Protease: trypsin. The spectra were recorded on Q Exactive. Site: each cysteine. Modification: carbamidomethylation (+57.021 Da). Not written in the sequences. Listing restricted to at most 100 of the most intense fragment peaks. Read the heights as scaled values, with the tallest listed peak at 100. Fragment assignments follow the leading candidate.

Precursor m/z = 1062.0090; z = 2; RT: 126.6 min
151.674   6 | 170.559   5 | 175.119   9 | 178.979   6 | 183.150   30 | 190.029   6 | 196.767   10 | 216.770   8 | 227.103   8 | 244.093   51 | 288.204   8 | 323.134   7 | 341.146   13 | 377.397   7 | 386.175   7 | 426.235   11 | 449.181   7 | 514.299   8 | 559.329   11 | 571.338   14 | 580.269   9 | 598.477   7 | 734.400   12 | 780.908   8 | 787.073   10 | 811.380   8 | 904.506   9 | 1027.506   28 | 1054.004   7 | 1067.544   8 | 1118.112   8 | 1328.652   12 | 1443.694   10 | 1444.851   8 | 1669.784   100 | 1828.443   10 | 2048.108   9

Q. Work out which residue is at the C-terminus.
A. The residue is arginine (R).

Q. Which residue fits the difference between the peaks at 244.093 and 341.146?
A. Here the gap is 97.053, a match for proline (P) with its residue mass of 97.053.

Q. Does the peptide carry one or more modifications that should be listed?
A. No, there is none to report.

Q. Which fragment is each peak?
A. 175.119 y1 +R, 288.204 y2 +L, 571.338 y4 +PW, 734.400 y5 +Y, 904.506 y7 +GI, 1443.694 y12, 1669.784 y14 +PE, 244.093 b2 +EN, 341.146 b3 +P, 323.134 b3-H2O, 227.103 int PE

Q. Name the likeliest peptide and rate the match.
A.
1. ENPIPEDSSSYGIYPWLR	very high